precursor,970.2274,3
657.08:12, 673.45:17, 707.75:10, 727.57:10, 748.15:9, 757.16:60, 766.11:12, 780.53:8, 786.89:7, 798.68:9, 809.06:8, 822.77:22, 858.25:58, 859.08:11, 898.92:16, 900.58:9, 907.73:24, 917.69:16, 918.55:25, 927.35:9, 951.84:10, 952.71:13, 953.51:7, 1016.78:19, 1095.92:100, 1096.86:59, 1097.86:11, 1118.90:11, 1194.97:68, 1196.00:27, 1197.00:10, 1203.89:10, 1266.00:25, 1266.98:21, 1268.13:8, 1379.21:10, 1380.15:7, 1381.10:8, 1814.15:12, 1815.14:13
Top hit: (cam)-FGTENPTIVAGSVTVLAVPLVLSLVLNK [very low] or FGTE(cam)NPTIVAGSVTVLAVPLVLSLVLNK [very low]
Positional isomers that this scan does not fully resolve.
Precursor neutral mass: 2907.660 Da
What each peak is (first sequence): y6 = 673.45; b14-H2O++ = 707.75; b15-H2O++ = 757.16; b15++ = 766.11; y7 = 786.89; b16++ = 822.77; b17++ = 858.25; b18-H2O++ = 898.92; b8-NH3 = 900.58; b18++ = 907.73; b8 = 917.69; b9 = 1016.78; y10 = 1095.92; y10 iso1 = 1096.86; b22++ = 1118.90; y11 = 1194.97; y11 iso1 = 1196.00; y12 = 1266.00; y12 iso1 = 1266.98; y13 = 1379.21; y13 iso1 = 1380.15; b18 = 1814.15; b18 iso1 = 1815.14

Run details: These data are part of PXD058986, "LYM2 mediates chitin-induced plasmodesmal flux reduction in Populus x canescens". In terms of species, the sample is from Populus tremula x Populus alba. The sample: strain: INRA 717-1B4; material: leaf; extract: chitin bead affinity pull-down, SDS-PAGE gel slice in-gel tryptic digest. Proteolytic enzyme: trypsin. Tandem mass spectra were obtained on LTQ Orbitrap Velos. Fragment tolerance: 0.5 m/z.